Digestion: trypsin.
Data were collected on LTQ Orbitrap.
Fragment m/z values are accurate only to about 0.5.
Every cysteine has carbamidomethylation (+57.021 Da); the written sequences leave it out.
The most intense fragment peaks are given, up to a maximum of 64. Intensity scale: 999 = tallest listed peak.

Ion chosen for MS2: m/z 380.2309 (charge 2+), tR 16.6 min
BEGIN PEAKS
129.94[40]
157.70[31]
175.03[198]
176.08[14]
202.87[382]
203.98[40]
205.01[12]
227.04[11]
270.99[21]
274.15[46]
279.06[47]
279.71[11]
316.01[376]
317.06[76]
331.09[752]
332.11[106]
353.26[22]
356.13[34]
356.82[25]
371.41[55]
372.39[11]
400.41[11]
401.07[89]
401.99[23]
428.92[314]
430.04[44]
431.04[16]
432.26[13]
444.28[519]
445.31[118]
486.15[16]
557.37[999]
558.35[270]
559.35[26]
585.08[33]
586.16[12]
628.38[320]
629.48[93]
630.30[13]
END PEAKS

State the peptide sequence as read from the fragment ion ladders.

The 2+ precursor at m/z 380.2309 corresponds to a neutral mass of 758.447 Da.

y ladder (C-terminus first), start = water + proton (19.018):
y2 274.15: +255.13 = a gap that could be R + V
y3 331.09: +56.94 = G
y4 444.28: +113.19 = L/I
y5 557.37: +113.09 = L/I
y6 628.38: +71.01 = A
Subtract the last y ion from the whole peptide (MH+): 131.07 = M

For the b series, read from the N-terminus and start from a proton (1.007):
b2 202.87: +201.86 = a gap that could be A + M, or D + S, or T + T
b3 316.01: +113.14 = L/I
b4 428.92: +112.91 = L/I
b(n) 585.08: +156.16 = a gap that could be R, or G + V
MH+ minus water minus the last b ion: 156.36 = R

Between the cleavages of b 585.08 and y 274.15, by the precursor mass: 98.77 = V

The peptide comes out as MALLGVR, calculated mass 758.447 Da. The ladders do not distinguish L from I.

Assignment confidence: 99%
Fragment annotation:
y1 or a2 175.03
b2 202.87
y2 274.15
y5++ 279.06
b3 316.01
y3 331.09
a4 401.07
b4 428.92
b4 iso1 430.04
y4 444.28
y4 iso1 445.31
y5 557.37
y5 iso1 558.35
b6 585.08
b6 iso1 586.16
y6 628.38
y6 iso1 629.48